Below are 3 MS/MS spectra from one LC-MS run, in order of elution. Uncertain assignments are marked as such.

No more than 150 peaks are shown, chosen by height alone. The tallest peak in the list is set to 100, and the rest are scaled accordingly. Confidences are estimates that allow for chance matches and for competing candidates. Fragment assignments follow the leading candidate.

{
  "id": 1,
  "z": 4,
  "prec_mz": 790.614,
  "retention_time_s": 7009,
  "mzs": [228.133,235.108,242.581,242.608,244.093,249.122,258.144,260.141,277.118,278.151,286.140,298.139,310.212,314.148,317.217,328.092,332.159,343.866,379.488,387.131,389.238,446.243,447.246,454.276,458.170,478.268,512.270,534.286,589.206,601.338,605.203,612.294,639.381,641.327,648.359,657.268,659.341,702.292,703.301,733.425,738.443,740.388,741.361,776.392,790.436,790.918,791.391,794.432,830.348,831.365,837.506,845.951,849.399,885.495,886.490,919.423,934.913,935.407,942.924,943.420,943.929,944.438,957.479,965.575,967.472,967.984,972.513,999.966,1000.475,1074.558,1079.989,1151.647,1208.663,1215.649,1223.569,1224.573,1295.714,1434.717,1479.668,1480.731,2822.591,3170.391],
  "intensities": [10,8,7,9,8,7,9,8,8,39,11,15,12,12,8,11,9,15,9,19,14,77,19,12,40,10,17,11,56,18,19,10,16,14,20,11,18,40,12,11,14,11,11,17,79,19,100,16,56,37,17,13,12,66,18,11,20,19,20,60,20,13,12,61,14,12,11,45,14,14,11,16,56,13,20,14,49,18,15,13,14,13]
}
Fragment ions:
* 278.151 = y2
* 478.268 = y4
* 957.479 = y8
* 1223.569 = y10
* 612.294 = y10++
* 1480.731 = y13
* 942.924 = y17++
* 387.131 = b3
* 458.170 = b4
* 589.206 = b5
* 702.292 = b6
* 830.348 = b7
* 260.141 = y2-H2O
* 258.144 = int(SGL)
* 298.139 = int(PEA)
* 314.148 = int(PSF-H2O)
* 332.159 = int(PSF)
* 703.301 = b6 13C
* 943.420 = y17++ 13C
* 943.929 = y17++ 13C2
* 944.438 = y17++ 13C3
* 1224.573 = y10 13C
Suggested sequence: C[Carbamidomethyl]PEAMLQPSFLGMESSGLHETTYNSIMK isolated at M+1 [0.90]
Matched intensity: 29%

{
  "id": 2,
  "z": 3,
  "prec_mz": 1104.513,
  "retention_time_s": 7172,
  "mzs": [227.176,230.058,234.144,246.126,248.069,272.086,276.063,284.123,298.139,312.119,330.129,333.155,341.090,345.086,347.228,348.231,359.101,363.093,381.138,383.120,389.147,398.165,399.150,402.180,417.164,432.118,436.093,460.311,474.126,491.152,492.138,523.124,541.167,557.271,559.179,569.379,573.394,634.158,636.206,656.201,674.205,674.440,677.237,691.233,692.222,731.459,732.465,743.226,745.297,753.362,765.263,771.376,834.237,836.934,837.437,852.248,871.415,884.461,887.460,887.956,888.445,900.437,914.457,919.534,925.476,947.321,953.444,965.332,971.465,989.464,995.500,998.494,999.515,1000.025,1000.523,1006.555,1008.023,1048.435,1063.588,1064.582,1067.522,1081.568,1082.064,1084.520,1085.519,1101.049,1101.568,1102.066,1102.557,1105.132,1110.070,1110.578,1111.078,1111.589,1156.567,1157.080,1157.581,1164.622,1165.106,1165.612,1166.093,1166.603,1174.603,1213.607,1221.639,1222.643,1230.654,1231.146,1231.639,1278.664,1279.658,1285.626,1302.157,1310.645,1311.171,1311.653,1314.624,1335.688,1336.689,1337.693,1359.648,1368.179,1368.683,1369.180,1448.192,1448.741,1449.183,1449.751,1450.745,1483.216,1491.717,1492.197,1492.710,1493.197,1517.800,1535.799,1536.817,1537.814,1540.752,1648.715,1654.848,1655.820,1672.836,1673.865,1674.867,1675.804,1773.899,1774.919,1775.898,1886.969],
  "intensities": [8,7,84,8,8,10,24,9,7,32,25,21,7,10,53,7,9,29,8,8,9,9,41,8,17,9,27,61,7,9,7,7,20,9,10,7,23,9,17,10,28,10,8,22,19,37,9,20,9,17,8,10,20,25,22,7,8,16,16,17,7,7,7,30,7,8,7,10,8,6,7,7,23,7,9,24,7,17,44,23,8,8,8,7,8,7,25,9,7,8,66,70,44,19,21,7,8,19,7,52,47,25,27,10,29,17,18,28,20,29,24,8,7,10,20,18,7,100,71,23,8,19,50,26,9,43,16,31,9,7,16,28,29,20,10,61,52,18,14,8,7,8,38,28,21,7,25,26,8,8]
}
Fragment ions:
* 234.144 = y2
* 347.228 = y3
* 460.311 = y4
* 573.394 = y5
* 674.440 = y6
* 731.459 = y7
* 919.534 = y9
* 1006.555 = y10
* 1063.588 = y11
* 1164.622 = y12
* 1221.639 = y13
* 1278.664 = y14
* 1335.688 = y15
* 1535.799 = y17
* 1672.836 = y18
* 836.934 = y18++
* 1773.899 = y19
* 887.460 = y19++
* 1886.969 = y20
* 1008.023 = y21++
* 1081.568 = y22++
* 1110.070 = y23++
* 1230.654 = y25++
* 1310.645 = y26++
* 1368.179 = y27++
* 1448.192 = y28++
* 1491.717 = y29++
* 330.129 = b3
* 417.164 = b4
* 692.222 = b6
* 852.248 = b7
* 965.332 = b8
* 1517.800 = y17-H2O
* 1654.848 = y18-H2O
* 1655.820 = y18-NH3
* 999.515 = y21-NH3++
* 1101.049 = y23-H2O++
* 1101.568 = y23-NH3++
* 1165.106 = y24-H2O++
* 1165.612 = y24-NH3++
* 1302.157 = y26-NH3++
* 1359.648 = y27-NH3++
* 1483.216 = y29-NH3++
* 312.119 = b3-H2O
* 399.150 = b4-H2O
* 559.179 = b5-H2O
* 674.205 = b6-H2O
* 834.237 = b7-H2O
* 947.321 = b8-H2O
* 227.176 = int(LL)
* 230.058 = int(SC[Carbamidomethyl]-H2O)
* 248.069 = int(SC[Carbamidomethyl])
* 276.063 = int(C[Carbamidomethyl]D)
* 333.155 = int(QGF)
* 345.086 = int(SC[Carbamidomethyl]D-H2O)
* 363.093 = int(SC[Carbamidomethyl]D)
* 389.147 = int(DC[Carbamidomethyl]L)
* 402.180 = int(C[Carbamidomethyl]LQ)
* 436.093 = int(C[Carbamidomethyl]DC[Carbamidomethyl])
* 492.138 = int(ESC[Carbamidomethyl]D)
* 523.124 = int(SC[Carbamidomethyl]DC[Carbamidomethyl])
* 348.231 = y3 13C
* 732.465 = y7 13C
* 837.437 = y18++ 13C
* 887.956 = y19++ 13C
* 1000.025 = y21-NH3++ 13C
* 1000.523 = y21-NH3++ 13C2
* 1064.582 = y11 13C
* 1082.064 = y22++ 13C
* 1102.066 = y23-NH3++ 13C
* 1110.578 = y23++ 13C
* 1111.078 = y23++ 13C2
* 1111.589 = y23++ 13C3
* 1222.643 = y13 13C
* 1231.146 = y25++ 13C
* 1231.639 = y25++ 13C2
* 1279.658 = y14 13C
* 1336.689 = y15 13C
* 1337.693 = y15 13C2
* 1368.683 = y27++ 13C
* 1369.180 = y27++ 13C2
Suggested sequence: EAESC[Carbamidomethyl]DC[Carbamidomethyl]LQGFQLTHSLGGGTGSGMGTLLISK [0.90]
Matched intensity: 67%

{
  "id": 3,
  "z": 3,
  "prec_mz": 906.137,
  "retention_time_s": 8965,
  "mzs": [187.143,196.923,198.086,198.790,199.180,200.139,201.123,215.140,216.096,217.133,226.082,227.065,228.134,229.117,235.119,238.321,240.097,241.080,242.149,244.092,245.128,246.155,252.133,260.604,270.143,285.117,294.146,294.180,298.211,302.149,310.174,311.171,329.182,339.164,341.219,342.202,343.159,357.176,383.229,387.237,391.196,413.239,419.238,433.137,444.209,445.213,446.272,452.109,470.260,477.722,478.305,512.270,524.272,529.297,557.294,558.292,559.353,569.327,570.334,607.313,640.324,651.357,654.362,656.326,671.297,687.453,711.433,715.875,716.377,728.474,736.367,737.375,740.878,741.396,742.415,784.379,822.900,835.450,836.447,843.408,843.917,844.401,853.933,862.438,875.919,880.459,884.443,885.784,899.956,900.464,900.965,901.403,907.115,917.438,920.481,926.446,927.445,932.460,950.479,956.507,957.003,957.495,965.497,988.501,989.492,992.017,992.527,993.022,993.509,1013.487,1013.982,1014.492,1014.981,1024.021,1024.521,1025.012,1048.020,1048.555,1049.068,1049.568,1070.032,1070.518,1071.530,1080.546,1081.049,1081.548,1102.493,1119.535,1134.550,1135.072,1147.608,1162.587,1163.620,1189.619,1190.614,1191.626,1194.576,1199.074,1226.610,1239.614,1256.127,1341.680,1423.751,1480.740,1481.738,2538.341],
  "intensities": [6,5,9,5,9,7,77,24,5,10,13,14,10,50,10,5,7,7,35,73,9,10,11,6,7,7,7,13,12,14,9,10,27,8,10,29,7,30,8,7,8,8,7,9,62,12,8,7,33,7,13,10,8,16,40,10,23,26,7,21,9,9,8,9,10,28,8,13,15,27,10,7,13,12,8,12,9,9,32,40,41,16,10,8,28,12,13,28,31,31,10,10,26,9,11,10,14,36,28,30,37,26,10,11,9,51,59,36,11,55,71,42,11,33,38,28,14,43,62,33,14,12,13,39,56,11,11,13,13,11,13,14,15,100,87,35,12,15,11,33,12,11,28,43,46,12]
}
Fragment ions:
* 246.155 = y2
* 446.272 = y4
* 559.353 = y5
* 687.453 = y6
* 1147.608 = y10
* 988.501 = y17++
* 1024.021 = y18++
* 201.123 = b2
* 329.182 = b3
* 444.209 = b4
* 557.294 = b5
* 311.171 = b3-H2O
* 1070.518 = b19-H2O++
* 529.297 = a5
* 445.213 = b4 13C
* 558.292 = b5 13C
* 1024.521 = y18++ 13C
Suggested sequence: SLQDIIAILGM[Carbamidomethyl]DELSEEDKLTVAR [0.25]; else SLQDIIAILGMDE[Carbamidomethyl]LSEEDKLTVAR [0.10]

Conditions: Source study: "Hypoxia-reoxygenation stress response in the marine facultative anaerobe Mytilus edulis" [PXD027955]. Sample source (organism): Mytilus edulis. Conditions of this sample: material: digestive gland mitochondria; extract: phosphoprotein enrichment; treatment: hypoxia-reoxygenation (10 min anoxia, 15 min reoxygenation). The digestion used trypsin. Instrument for these spectra: Q Exactive.